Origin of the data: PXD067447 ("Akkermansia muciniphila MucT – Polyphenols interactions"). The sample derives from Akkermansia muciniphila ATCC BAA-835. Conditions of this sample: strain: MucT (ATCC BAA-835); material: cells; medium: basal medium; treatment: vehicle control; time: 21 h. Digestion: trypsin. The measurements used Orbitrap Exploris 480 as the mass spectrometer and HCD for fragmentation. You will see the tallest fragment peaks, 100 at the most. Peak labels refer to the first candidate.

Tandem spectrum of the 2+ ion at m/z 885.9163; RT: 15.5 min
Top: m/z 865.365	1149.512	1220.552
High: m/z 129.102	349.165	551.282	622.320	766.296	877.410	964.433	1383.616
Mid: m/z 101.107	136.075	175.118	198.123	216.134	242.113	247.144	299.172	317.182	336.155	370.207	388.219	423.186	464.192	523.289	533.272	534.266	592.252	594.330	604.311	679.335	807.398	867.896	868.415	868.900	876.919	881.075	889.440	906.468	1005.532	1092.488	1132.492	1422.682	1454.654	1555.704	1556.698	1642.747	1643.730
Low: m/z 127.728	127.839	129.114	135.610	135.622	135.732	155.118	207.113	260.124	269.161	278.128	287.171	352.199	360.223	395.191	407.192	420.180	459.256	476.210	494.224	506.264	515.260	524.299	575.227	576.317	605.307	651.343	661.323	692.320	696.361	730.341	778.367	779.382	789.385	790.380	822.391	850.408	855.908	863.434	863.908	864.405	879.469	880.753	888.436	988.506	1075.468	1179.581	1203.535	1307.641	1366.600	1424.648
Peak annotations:
mz,ion
175.118,y1 +R
278.128,y2 +C
349.165,y3 +A
464.192,y4 +D
592.252,y5 +Q
766.296,y6 +C(+71.04)
865.365,y7 +V
964.433,y8 +V
1092.488,y9 +Q
1149.512,y10 +G
1220.552,y11 +A
1383.616,y12 +Y
1454.654,y13 +A
1555.704,y14 +T
216.134,b2 +KS
317.182,b3 +T
388.219,b4 +A
551.282,b5 +Y
622.320,b6 +A
679.335,b7 +G
807.398,b8 +Q
906.468,b9 +V
1005.532,b10 +V
1179.581,b11 +C(+71.04)
1307.641,b12 +Q
575.227,y5-NH3
1075.468,y9-NH3
1132.492,y10-NH3
198.123,b2-H2O
299.172,b3-H2O
370.207,b4-H2O
533.272,b5-H2O
604.311,b6-H2O
661.323,b7-H2O
789.385,b8-H2O
790.380,b8-NH3
889.440,b9-NH3
988.506,b10-NH3
101.107,a1
360.223,a4
523.289,a5
651.343,a7
876.919,p-H2O 2+
877.410,p-NH3 2+
242.113,STA-H2O internal
260.124,STA internal
336.155,TAY internal
407.192,TAYA internal
423.186,STAY internal
129.114,Imm-R
136.075,Imm-Y
1556.698,y14 iso1
Interpretation: KSTAYAGQVVC(+71.04)QDACR (prob. 90%)
Molecular formula: C72H119N23O25S2
Monoisotopic mass: 1769.8189 Da
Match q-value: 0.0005